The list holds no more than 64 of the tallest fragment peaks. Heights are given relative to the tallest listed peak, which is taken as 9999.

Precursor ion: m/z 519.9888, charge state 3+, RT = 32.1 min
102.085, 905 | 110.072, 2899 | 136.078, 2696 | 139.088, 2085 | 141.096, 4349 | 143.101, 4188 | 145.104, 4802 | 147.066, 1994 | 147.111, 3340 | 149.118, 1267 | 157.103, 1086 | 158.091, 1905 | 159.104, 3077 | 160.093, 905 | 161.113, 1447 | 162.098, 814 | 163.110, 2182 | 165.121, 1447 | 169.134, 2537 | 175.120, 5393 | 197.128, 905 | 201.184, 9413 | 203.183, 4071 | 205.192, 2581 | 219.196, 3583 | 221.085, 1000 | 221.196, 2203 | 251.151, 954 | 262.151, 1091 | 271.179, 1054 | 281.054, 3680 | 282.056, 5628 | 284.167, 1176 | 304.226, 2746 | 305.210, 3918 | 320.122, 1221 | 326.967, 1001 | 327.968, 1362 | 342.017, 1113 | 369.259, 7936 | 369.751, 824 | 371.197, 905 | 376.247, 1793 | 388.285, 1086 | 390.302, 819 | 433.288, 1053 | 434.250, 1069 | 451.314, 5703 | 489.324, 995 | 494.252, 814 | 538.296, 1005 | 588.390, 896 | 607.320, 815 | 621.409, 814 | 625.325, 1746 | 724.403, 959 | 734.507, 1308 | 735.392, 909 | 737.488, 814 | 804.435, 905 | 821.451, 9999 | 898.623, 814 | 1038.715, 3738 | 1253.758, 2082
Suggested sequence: (itraq8)-K(itraq8)PVSSYLR, 0.99
Bonds covered: 5 of 7; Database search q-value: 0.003; Protein match: Transcription factor A, mitochondrial (TFAM, Q00059); Residues: 52-59; Species: Homo sapiens; Measured neutral mass: 1556.945 Da; Stretches of unproven order: S5-L7
Peak labels:
102.085, 905 = ? | 110.072, 2899 = ? | 136.078, 2696 = immonium Y | 139.088, 2085 = ? | 141.096, 4349 = ? | 143.101, 4188 = ? | 145.104, 4802 = ? | 147.066, 1994 = ? | 147.111, 3340 = ? | 149.118, 1267 = ? | 157.103, 1086 = ? | 158.091, 1905 = y(1)-NH3 | 159.104, 3077 = ? | 160.093, 905 = ? | 161.113, 1447 = ? | 162.098, 814 = ? | 163.110, 2182 = ? | 165.121, 1447 = ? | 169.134, 2537 = ? | 175.120, 5393 = y(1) | 197.128, 905 = ? | 201.184, 9413 = ? | 203.183, 4071 = ? | 205.192, 2581 = ? | 219.196, 3583 = ? | 221.085, 1000 = ? | 221.196, 2203 = ? | 251.151, 954 = ? | 262.151, 1091 = ? | 271.179, 1054 = y(2)-NH3 | 281.054, 3680 = ? | 282.056, 5628 = ? | 284.167, 1176 = ? | 304.226, 2746 = ? | 305.210, 3918 = whole tag | 320.122, 1221 = ? | 326.967, 1001 = ? | 327.968, 1362 = ? | 342.017, 1113 = ? | 369.259, 7936 = b(1) 2+ | 369.751, 824 = ? | 371.197, 905 = ? | 376.247, 1793 = ? | 388.285, 1086 = ? | 390.302, 819 = ? | 433.288, 1053 = ? | 434.250, 1069 = ? | 451.314, 5703 = ? | 489.324, 995 = ? | 494.252, 814 = ? | 538.296, 1005 = y(4) | 588.390, 896 = ? | 607.320, 815 = y(5)-H2O | 621.409, 814 = ? | 625.325, 1746 = y(5) | 724.403, 959 = y(6) | 734.507, 1308 = ? | 735.392, 909 = ? | 737.488, 814 = ? | 804.435, 905 = y(7)-NH3 | 821.451, 9999 = y(7) | 898.623, 814 = ? | 1038.715, 3738 = ? | 1253.758, 2082 = b(6)-NH3

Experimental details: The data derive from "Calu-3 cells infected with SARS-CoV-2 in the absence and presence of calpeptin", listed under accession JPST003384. Sample from Homo sapiens. The peptides result from digestion with trypsin. Data acquired on TripleTOF 5600.